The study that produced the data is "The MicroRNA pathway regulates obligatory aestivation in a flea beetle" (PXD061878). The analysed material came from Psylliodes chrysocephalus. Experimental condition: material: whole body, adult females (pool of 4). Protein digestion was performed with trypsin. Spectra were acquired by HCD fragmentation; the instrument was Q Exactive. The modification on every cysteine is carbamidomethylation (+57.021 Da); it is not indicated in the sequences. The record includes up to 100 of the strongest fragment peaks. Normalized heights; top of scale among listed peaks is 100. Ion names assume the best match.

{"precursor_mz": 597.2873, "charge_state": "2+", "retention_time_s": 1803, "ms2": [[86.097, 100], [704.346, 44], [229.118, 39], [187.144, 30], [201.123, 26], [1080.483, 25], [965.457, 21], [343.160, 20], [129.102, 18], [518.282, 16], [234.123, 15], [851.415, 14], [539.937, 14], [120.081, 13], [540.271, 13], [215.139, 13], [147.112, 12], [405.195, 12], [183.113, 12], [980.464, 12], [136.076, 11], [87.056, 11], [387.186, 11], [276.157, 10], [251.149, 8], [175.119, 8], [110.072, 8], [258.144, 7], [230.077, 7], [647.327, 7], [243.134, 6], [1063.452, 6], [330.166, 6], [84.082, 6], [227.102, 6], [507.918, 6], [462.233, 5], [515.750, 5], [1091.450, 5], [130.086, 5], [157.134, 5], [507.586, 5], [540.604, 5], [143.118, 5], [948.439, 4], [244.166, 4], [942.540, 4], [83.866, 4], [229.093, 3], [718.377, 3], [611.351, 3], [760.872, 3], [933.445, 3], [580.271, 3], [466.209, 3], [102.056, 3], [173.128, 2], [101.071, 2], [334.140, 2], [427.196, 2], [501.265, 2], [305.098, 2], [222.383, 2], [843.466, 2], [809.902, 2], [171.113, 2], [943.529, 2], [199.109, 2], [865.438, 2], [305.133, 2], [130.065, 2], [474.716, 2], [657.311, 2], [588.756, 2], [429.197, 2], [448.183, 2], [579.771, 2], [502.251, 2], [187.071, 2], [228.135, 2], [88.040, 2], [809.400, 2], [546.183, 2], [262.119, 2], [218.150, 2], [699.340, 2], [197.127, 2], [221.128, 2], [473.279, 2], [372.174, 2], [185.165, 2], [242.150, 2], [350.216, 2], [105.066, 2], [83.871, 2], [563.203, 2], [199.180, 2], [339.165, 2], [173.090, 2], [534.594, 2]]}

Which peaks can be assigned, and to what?
y1 +K at 147.112, y2 +E at 276.157, y3 +E at 405.195, y4 +I at 518.282, y5 +E at 647.327, y6 +G at 704.346, y7 +F at 851.415, y8 +N at 965.457, y9 +D at 1080.483, b2 +ID at 229.118, b3 +N at 343.160, y1-18 at 129.102, y1-17 at 130.086, y2-18 at 258.144, y3-18 at 387.186, y8-17 at 948.439, y8-17(2+) at 474.716, y9-17 at 1063.452, a2 at 201.123, internal GE at 187.071, internal EI-28 at 215.139, internal DN at 230.077, internal NF-28 at 234.123, internal EI at 243.134, internal NF at 262.119, internal FGE at 334.140, internal EIE at 372.174, internal GEIE at 429.197, internal NFGE at 448.183, immonium K-17 at 84.082, immonium L/I at 86.097, immonium N at 87.056, immonium D at 88.040, immonium E at 102.056, immonium F at 120.081

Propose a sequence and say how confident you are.
IDNFGEIEEK
Confidence: very strong, 99%